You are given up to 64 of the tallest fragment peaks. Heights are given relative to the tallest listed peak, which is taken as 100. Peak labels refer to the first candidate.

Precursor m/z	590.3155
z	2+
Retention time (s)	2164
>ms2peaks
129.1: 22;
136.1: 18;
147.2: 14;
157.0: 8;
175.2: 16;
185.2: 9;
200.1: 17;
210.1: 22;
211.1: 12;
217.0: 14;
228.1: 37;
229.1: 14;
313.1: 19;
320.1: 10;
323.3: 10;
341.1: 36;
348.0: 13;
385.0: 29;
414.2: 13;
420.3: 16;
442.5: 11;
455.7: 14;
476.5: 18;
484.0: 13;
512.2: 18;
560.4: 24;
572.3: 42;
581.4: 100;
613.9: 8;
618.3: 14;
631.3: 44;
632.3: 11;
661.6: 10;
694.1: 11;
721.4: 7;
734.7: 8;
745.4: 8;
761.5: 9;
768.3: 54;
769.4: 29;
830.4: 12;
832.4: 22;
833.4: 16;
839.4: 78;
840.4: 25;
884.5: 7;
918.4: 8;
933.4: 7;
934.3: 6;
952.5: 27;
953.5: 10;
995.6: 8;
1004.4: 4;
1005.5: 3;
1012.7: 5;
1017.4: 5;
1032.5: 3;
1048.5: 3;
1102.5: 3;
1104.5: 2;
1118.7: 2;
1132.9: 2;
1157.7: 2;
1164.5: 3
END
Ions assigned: y1 (175.2), y5 (560.4), y6 (631.3), y7 (768.3), y7 2+ (385.0), y8 (839.4), y8 2+ (420.3), y9 (952.5), y10 2+ (512.2), b1 (157.0), b2 (228.1), b3 (341.1), b2-H2O (210.1), b3-H2O (323.3), b8-NH3 (830.4), a1 (129.1), a2 (200.1), a3 (313.1), prec-H2O 2+ (581.4), y6 isotope (632.3), y7 isotope (769.4), y8 isotope (840.4), y9 isotope (953.5)
Putative peptide: [+42.0106]-NALAHAVQSAR
P(correct): 0.75
Next best: another sequence or form, 0.25

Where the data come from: Sample organism: Danio rerio. Sample details: material: extracellular vesicles. Enzymatic digestion was performed using trypsin. Precursors were fragmented using HCD; instrument: LTQ Orbitrap. Fragment tolerance: 0.5 m/z.